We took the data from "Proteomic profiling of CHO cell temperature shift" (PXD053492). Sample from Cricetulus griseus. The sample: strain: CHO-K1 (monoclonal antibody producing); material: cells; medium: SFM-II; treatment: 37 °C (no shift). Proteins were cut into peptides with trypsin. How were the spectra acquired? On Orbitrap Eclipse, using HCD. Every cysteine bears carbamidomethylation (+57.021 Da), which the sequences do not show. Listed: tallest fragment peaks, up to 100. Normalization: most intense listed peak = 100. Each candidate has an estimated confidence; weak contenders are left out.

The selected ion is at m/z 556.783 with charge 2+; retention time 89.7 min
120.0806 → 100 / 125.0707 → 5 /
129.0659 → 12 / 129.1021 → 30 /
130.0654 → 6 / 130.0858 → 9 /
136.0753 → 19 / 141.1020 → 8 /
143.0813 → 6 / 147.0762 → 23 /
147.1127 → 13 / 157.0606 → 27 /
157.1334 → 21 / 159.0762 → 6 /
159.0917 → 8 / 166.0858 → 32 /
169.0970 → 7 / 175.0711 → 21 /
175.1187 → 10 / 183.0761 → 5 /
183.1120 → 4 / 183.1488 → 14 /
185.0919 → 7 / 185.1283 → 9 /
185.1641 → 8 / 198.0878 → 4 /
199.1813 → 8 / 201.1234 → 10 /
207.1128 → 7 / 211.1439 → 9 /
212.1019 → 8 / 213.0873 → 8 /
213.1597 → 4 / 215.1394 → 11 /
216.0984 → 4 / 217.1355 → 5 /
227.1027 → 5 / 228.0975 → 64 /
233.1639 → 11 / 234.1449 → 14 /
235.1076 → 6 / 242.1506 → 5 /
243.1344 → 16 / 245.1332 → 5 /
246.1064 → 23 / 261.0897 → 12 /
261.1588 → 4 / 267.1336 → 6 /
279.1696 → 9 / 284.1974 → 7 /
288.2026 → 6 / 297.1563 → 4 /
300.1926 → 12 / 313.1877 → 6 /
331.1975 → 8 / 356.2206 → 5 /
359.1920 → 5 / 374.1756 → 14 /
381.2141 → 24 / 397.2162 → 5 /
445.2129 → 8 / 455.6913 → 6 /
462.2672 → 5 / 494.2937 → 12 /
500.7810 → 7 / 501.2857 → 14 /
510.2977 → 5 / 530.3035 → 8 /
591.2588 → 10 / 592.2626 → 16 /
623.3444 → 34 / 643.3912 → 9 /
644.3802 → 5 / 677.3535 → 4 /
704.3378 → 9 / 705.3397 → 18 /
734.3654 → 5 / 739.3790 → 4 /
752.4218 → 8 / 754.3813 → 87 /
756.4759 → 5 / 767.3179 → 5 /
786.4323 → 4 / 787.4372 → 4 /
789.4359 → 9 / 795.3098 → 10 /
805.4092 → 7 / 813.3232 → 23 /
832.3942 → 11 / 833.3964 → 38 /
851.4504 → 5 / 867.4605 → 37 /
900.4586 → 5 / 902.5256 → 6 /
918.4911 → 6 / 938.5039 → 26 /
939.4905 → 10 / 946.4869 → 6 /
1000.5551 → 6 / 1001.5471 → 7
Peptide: SSAIMEIFSK, 0.99
Chemical formula: C49H81N11O16S | Monoisotopic mass: 1111.5583 Da | Bonds covered: 8 of 9 | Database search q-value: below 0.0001 | Protein match: LIM domain and actin binding 1 (Lima1, G3HX69) | Protein's organism: Cricetulus griseus | Neutral mass: 1111.551 Da
Peak identities: 147.1127 y1; 234.1449 y2; 381.2141 y3; 494.2937 y4; 623.3444 y5; 754.3813 y6; 867.4605 y7; 938.5039 y8; 175.0711 b2; 246.1064 b3; 359.1920 b4; 129.1021 y1-H2O; 130.0858 y1-NH3; 157.0606 b2-H2O; 228.0975 b3-H2O; 147.0762 a2; 331.1975 a4; 157.1334 int AI-CO; 159.0762 int SA; 185.1283 int AI; 207.1128 int FS-CO; 215.1394 int EI-CO; 217.1355 int IM-CO; 233.1639 int IF-CO; 235.1076 int FS; 243.1344 int EI; 245.1332 int IM; 261.0897 int ME; 261.1588 int IF; 374.1756 int IME; 445.2129 int AIME; 120.0806 imm F